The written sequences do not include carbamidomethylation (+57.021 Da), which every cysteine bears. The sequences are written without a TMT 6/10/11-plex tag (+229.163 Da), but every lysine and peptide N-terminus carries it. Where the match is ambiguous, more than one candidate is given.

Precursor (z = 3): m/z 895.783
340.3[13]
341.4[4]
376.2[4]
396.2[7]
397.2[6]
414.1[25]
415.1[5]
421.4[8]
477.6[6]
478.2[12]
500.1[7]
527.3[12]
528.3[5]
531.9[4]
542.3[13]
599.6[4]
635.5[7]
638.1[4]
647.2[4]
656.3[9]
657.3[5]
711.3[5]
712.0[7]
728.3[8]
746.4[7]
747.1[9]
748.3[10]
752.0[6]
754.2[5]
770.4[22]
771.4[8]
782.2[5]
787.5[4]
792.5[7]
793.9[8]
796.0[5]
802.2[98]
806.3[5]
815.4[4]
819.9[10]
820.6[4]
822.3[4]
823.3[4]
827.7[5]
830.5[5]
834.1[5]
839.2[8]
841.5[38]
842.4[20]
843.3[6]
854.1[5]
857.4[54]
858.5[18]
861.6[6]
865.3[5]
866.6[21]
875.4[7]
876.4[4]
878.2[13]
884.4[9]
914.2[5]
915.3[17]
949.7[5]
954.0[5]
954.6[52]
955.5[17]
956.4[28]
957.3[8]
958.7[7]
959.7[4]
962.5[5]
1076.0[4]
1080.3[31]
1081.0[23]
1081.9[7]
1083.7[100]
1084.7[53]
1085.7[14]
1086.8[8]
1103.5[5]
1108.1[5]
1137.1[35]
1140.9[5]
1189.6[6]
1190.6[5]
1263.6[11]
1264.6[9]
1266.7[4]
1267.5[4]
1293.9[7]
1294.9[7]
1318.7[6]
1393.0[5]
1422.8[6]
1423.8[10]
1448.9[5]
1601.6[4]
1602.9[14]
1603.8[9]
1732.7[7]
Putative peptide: LAQEGIIEPLECFVSNELEEH
Conf.: 0.99
Monoisotopic mass: 2684.3206 Da
Matched intensity: 58%
Backbone bonds with an ion: 12 of 20
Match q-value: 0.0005
Source protein: Class I SAM-dependent methyltransferase (PAPYR_8574, A0ABQ8UD19)
Position in protein: 260-280
Protein's organism: Paratrimastix pyriformis
Residues whose order the peaks leave open: L1-Q3, E4-I6, P9-E11, E19-H21
Explained peaks: 414.1 y3 +EEH, 527.3 y4 +L, 656.3 y5 +E, 770.4 y6 +N, 857.4 y7 +S, 956.4 y8 +V, 1103.5 y9 +F, 1263.6 y10 +C, 802.2 y13²⁺ +PLE, 866.6 y14²⁺ +E, 542.3 b3 +LAQ, 841.5 b6 +EGI, 954.6 b7 +I, 1083.7 b8 +E, 1422.8 b11 +PLE, 712.0 b11²⁺, 915.3 b14²⁺ +CFV, 958.7 b15²⁺ +S, 1080.3 b17²⁺ +NE, 415.1 y3 13C, 528.3 y4 13C, 771.4 y6 13C, 842.4 b6 13C, 858.5 y7 13C, 955.5 b7 13C, 957.3 y8 13C, 1084.7 b8 13C, 1264.6 y10 13C

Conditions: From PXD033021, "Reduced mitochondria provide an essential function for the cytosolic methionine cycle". Species sampled: Paratrimastix pyriformis. Recorded for this sample: material: cells; tmt channels: differential centrifugation subcellular fractions (LOPIT). Digestion: trypsin. Acquired on Orbitrap Fusion with CID. Fragments were measured at unit resolution, so match them within 0.5 m/z.